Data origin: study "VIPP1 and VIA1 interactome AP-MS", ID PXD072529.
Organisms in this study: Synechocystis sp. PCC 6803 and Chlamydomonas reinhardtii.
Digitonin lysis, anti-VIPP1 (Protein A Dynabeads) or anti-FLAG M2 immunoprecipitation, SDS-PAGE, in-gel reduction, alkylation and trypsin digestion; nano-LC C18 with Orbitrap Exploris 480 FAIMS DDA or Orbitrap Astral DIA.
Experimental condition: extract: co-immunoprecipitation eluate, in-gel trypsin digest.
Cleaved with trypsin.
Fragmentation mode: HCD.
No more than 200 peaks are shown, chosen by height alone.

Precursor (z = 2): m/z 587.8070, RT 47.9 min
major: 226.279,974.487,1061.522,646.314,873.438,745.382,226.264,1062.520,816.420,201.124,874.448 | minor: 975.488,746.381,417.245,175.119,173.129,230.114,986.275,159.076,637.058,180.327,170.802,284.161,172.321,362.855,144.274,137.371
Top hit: ISTGAVNDLER, very strong
Monoisotopic mass: 1173.5990 Da
Intensity explained: 67%
Backbone bonds with an ion: 8 of 10
Organism: Chlamydomonas reinhardtii
Neutral mass: 1173.599 Da
Order not shown by the fragments: N7-D8, L9-E10
Fragment annotation: 159.076 [int TG]; 173.129 [a2]; 175.119 [y1]; 201.124 [b2]; 230.114 [int TGA]; 284.161 [b3-H2O]; 417.245 [y3]; 646.314 [y5]; 745.382 [y6]; 746.381 [y6 13C]; 816.420 [y7]; 873.438 [y8]; 874.448 [y8 13C]; 974.487 [y9]; 975.488 [y9 13C]; 1061.522 [y10]; 1062.520 [y10 13C]